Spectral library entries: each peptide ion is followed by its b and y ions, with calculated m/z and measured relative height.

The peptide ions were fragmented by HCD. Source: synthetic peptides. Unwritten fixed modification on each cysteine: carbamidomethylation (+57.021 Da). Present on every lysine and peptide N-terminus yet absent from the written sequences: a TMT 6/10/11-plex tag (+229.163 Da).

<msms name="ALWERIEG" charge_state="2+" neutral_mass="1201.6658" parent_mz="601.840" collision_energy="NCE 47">
<m_z>205.0819 301.2073 318.1660 414.2914 443.2608 474.2671 600.3707 603.3097 729.4133 789.3890 902.4730</m_z>
<abundance>30 709 40 999 110 260 440 70 260 80 60</abundance>
<ion>"y2" "b1" "y3" "b2" "b5^2" "y4" "b3" "y5" "b4" "y6" "y7"</ion>
</msms>

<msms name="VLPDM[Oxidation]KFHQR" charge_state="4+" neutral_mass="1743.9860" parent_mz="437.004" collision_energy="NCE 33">
<m_z>175.1190 220.6219 294.1561 303.1775 315.5258 329.2386 364.5376 435.2308 440.2365 442.3227 472.7850 472.9255 546.3027 579.8515 587.3049 603.8162 652.3426 653.3857 654.4024</m_z>
<abundance>132 144 84 253 48 638 132 60 409 999 229 24 60 72 180 60 48 24 349</abundance>
<ion>"y1" "y3^2" "y4^2" "y2" "y5^3" "b1" "y6^3" "y8^3" "y3" "b2" "y5^2" "y9^3" "y6^2" "b6^2" "y4" "y7^2" "y8^2" "b7^2" "b4"</ion>
</msms>

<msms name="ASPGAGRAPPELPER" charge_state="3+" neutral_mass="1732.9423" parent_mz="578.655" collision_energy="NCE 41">
<m_z>175.1190 301.2073 304.1616 370.7005 388.2393 401.2143 413.7403 419.2269 449.2588 497.7852 514.2984 532.7960 542.3136 546.3116 561.3067 596.8253 610.8329 613.3507 625.3360 643.3409 667.3749 670.3721 673.8624 715.9013 717.3784 740.3937 780.4226 826.4733 837.4465 897.5104 908.4836 1192.6433 1220.6584</m_z>
<abundance>929 260 30 130 400 230 569 170 200 40 529 20 300 30 20 450 999 240 50 90 200 190 170 40 100 500 150 20 749 10 310 10 40</abundance>
<ion>"y1" "b1" "y2" "y6^2" "b2" "y3" "b7^2" "y7^2" "b8^2" "b9^2" "y4" "y9^2" "b4" "b10^2" "y10^2" "y11^2" "b11^2" "b5" "y12^2" "y5" "b12^2" "b6" "y13^2" "b13^2" "y14^2" "y6" "b14^2" "b7" "y7" "b8" "y8" "y11" "b11"</ion>
</msms>

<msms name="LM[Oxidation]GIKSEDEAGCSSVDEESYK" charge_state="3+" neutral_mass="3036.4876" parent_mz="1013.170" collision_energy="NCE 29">
<m_z>343.2543 376.2757 490.2897 509.3302 539.3391 617.3675 626.3711 660.3952 674.8810 739.4023 755.4137 774.9208 803.4316 883.4469 884.4563 926.9629 970.4789 999.4832 1020.0131 1077.5266 1098.5516 1142.0479 1185.5836 1189.5571 1206.5692 1250.0852 1272.6157 1274.6099 1331.6168 1348.1276 1489.6678 1560.7050 1689.7476 1804.7744</m_z>
<abundance>394 777 40 81 333 161 676 81 999 424 444 272 151 303 919 212 262 898 151 414 373 121 333 141 121 71 363 192 91 111 333 272 353 121</abundance>
<ion>"b1" "y1" "b2" "b5^2" "y2" "b7^2" "y3" "b4" "b8^2" "b9^2" "y4" "b10^2" "b11^2" "b12^2" "y5" "b13^2" "b14^2" "y6" "b15^2" "b16^2" "y7" "b17^2" "y8" "y17^2" "b18^2" "b19^2" "y9" "y19^2" "b20^2" "y20^2" "y11" "y12" "y13" "y14"</ion>
</msms>

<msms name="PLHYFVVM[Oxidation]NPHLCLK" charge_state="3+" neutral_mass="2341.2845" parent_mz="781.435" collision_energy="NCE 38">
<m_z>289.1866 370.7183 376.2757 440.3070 444.2525 450.2704 489.3598 493.7867 498.7967 543.3209 555.8182 577.3660 616.8386 629.3359 649.3904 673.8600 722.3864 728.4043 740.4293 762.4745 790.9159 887.4977 899.5334 986.5661 996.5862 1085.6345 1346.7129</m_z>
<abundance>310 649 649 350 819 330 350 629 420 240 30 519 110 30 999 110 40 30 350 959 50 310 230 280 320 140 30</abundance>
<ion>"b3^2" "b4^2" "y1" "b2" "b5^2" "y5^2" "y2" "b6^2" "y6^2" "b7^2" "y7^2" "b3" "b8^2" "y8^2" "y3" "b9^2" "b10^2" "y10^2" "b4" "y4" "b11^2" "b5" "y5" "b6" "y6" "b7" "b9"</ion>
</msms>

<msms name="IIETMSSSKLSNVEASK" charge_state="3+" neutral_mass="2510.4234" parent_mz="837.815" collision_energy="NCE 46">
<m_z>343.2543 376.2757 456.3383 463.3078 534.3448 585.3809 663.3875 686.4286 762.4559 817.4691 818.4732 875.4947 876.4988 904.5011 963.5308 991.5331</m_z>
<abundance>999 450 330 260 270 390 160 240 60 100 30 30 70 70 110 40</abundance>
<ion>"b1" "y1" "b2" "y2" "y3" "b3" "y4" "b4" "y5" "b5" "b11^2" "b12^2" "y6" "b6" "y7" "b7"</ion>
</msms>

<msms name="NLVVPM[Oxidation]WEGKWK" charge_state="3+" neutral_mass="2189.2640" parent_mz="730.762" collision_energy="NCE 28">
<m_z>344.2131 376.2757 457.2972 488.8208 553.3422 556.3656 562.3550 646.3818 655.4340 768.4259 814.9654 817.9601 867.4943 908.0050 924.0363 976.6344</m_z>
<abundance>170 310 320 669 70 529 160 140 999 959 140 280 140 120 90 70</abundance>
<ion>"b1" "y1" "b2" "y4^2" "y5^2" "b3" "y2" "y6^2" "b4" "y8^2" "b10^2" "y9^2" "y10^2" "b11^2" "y11^2" "y4"</ion>
</msms>

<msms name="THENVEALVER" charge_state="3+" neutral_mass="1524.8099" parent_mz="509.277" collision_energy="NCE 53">
<m_z>175.1190 234.6420 299.1633 304.1616 331.2179 356.1848 403.2299 468.2768 516.3140 587.3511 597.3194 711.3623 716.3937 815.4622</m_z>
<abundance>759 440 320 110 999 310 140 989 90 190 190 70 90 20</abundance>
<ion>"y1" "b2^2" "b3^2" "y2" "b1" "b4^2" "y3" "b2" "y4" "y5" "b3" "b4" "y6" "y7"</ion>
</msms>

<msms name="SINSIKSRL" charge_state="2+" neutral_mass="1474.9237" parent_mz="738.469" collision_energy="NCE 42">
<m_z>288.2030 317.2022 375.2350 430.2863 466.8082 523.8296 544.3292 551.3552 580.3716 594.8713 631.3613 672.9218 732.4929 744.4453 845.5770 932.6090 1046.6520 1159.7361</m_z>
<abundance>120 999 80 250 50 50 290 160 60 100 330 400 160 260 70 180 390 270</abundance>
<ion>"y2" "b1" "y3" "b2" "y6^2" "y7^2" "b3" "b6^2" "y8^2" "b7^2" "b4" "b8^2" "y4" "b5" "y5" "y6" "y7" "y8"</ion>
</msms>

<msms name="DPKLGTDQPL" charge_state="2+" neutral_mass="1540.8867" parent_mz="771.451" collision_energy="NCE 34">
<m_z>132.1019 229.1547 345.1971 485.3103 535.8342 593.3476 657.3769 705.9033 799.5078 912.5919 1185.6880 1197.7041 1313.7466</m_z>
<abundance>20 300 450 30 40 999 320 30 20 10 40 60 20</abundance>
<ion>"y1" "y2" "b1" "b5^2" "b6^2" "b7^2" "b8^2" "b9^2" "b3" "b4" "b7" "y9" "b8"</ion>
</msms>

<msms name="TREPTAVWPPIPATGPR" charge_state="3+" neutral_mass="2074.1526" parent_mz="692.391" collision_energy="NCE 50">
<m_z>165.1002 175.1190 244.1631 272.1717 299.6690 308.6844 329.1932 331.2179 357.2108 407.7346 430.2408 443.2532 487.3190 492.7874 501.2780 585.8271 598.3307 616.3616 634.3535 711.4148 713.4144 808.4676 814.4620 885.4991 905.5203 984.5676</m_z>
<abundance>22 370 180 202 90 168 225 247 79 393 247 292 281 90 168 67 999 213 45 101 34 483 202 247 225 112</abundance>
<ion>"y3^2" "y1" "b2^2" "y2" "y6^2" "b3^2" "y3" "b1" "b4^2" "b5^2" "y4" "b6^2" "b2" "b7^2" "y5" "b8^2" "y6" "b3" "b9^2" "y7" "b4" "y8" "b5" "b6" "y9" "b7"</ion>
</msms>

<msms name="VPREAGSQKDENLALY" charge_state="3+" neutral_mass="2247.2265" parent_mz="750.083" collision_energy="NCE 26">
<m_z>182.0812 291.6999 295.1652 329.2386 356.2212 722.3719 763.9382 828.4595 885.4810 942.0230 960.5048 977.5416 1034.0836</m_z>
<abundance>500 83 750 666 250 167 999 83 333 416 583 999 250</abundance>
<ion>"y1" "b3^2" "y2" "b1" "b4^2" "y6" "b10^2" "b11^2" "b12^2" "b13^2" "y15^2" "b14^2" "b15^2"</ion>
</msms>

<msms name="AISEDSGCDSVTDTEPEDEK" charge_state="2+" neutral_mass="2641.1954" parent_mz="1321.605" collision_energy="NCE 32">
<m_z>301.2073 376.2757 414.2914 501.3234 505.3183 620.3453 630.3660 745.3929 832.4250 846.4406 889.4465 975.4832 1049.4771 1076.5309 1164.5040 1191.5579 1251.5360 1292.6055 1350.6045 1451.6521 1478.7059 1566.6791 1796.7694 1897.8170</m_z>
<abundance>250 290 300 100 779 160 170 699 140 999 60 100 60 490 430 100 60 190 100 40 160 90 50 50</abundance>
<ion>"b1" "y1" "b2" "b3" "y2" "y3" "b4" "b5" "b6" "y5" "b7" "y6" "b8" "y7" "b9" "y8" "b10" "y9" "b11" "b12" "y11" "b13" "b15" "y15"</ion>
</msms>

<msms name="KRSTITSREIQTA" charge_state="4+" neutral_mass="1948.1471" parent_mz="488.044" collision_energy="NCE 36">
<m_z>191.1026 248.5146 277.5253 311.2078 372.2682 382.5851 463.6295 506.6436 544.3383 587.0245 620.7071 804.4210 816.0038</m_z>
<abundance>230 20 20 30 10 20 80 400 370 999 130 10 20</abundance>
<ion>"y2" "b2^3" "b3^3" "b4^3" "b2^2" "b6^3" "b8^3" "b9^3" "b10^3" "b11^3" "b12^3" "y7" "b10^2"</ion>
</msms>